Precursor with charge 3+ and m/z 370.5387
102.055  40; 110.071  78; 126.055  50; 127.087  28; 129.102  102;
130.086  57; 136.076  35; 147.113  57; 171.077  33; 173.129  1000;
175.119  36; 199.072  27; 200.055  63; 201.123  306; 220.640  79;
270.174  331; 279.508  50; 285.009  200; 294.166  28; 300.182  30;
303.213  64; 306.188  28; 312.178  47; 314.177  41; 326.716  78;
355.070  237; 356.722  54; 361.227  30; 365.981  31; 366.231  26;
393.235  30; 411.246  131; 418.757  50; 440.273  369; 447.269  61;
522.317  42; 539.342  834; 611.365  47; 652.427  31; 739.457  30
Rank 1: ESGPSIVHRK
Confidence: strong, 90%
Explained intensity: 77%
Neutral mass: 1108.594 Da
Fragment matches:
173.129	internal SI-CO
539.342	y4
440.273	y3
270.174	y4^2
201.123	internal SI
129.102	y1-H2O
220.640	y3^2
326.716	y5^2
110.071	imm. H
303.213	y2
447.269	y8^2
130.086	y1-NH3
147.113	y1
279.508	y7^3
418.757	y7^2
522.317	y4-NH3
102.055	a1
652.427	y5
739.457	y6
361.227	y6-H2O^2
393.235	internal VHR
294.166	internal HR
199.072	b2-H2O

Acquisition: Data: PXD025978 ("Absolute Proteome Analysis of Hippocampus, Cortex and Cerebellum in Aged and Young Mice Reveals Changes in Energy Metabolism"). The origin of the sample is Mus musculus. The sample: strain: C57BL/10J; extract: SDS lysate, MED FASP LysC and trypsin digest. Enzyme used for proteolysis: trypsin. Precursors were fragmented using HCD; instrument: Q Exactive HF.